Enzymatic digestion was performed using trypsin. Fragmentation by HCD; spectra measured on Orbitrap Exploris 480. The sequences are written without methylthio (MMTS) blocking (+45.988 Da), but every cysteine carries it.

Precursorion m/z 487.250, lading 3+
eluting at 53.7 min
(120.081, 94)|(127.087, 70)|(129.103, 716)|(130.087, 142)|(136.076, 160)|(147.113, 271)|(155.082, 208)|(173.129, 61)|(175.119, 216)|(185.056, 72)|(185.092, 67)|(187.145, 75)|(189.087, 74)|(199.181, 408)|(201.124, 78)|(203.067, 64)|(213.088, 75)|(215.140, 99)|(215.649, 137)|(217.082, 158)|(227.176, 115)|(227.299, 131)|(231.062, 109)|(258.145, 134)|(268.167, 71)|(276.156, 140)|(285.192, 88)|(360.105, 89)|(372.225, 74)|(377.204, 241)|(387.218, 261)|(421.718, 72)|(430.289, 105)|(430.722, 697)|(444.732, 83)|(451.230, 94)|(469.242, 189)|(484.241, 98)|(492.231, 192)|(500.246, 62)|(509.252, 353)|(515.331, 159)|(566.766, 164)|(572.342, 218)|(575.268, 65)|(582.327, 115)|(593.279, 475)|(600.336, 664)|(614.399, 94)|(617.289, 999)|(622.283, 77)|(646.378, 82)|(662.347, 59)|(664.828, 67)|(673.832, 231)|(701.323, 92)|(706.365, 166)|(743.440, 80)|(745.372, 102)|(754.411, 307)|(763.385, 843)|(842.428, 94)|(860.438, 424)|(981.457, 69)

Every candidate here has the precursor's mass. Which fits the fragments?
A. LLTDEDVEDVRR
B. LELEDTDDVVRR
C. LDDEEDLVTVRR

A fits best.

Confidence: 99%
Assigned peaks:
175.119,y1
430.289,y3
215.649,y3++
387.218,y6++
444.732,y7++
509.252,y8++
566.766,y9++
617.289,y10++
673.832,y11++
227.176,b2
500.246,y8-H2O++
664.828,y11-H2O++
199.181,a2
360.105,int DED